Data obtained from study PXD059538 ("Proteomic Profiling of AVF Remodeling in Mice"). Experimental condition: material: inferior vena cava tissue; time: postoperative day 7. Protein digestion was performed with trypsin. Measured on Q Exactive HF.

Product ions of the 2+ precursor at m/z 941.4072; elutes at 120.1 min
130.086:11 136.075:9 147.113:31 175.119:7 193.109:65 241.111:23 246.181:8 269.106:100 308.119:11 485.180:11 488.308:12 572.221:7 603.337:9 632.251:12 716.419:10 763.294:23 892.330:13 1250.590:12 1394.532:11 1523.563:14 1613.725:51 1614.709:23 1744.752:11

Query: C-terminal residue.
The residue is lysine (K).

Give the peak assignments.
147.113	y1
246.181	y2
488.308	y4
603.337	y5
716.419	y6
1250.590	y10
1613.725	y13
1744.752	y14
269.106	b2
485.180	b4
632.251	b5
763.294	b6
892.330	b7
1394.532	b11
1523.563	b12
130.086	y1-NH3
241.111	a2

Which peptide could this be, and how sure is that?
HMSEFMEC(+57.02)NLDELVK (confidence 0.90)

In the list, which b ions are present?
b2, b4, b5, b6, b7, b11 and b12.

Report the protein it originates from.
Proteasome subunit alpha type-1 (Psma1, Q9R1P4), residues 175 to 189.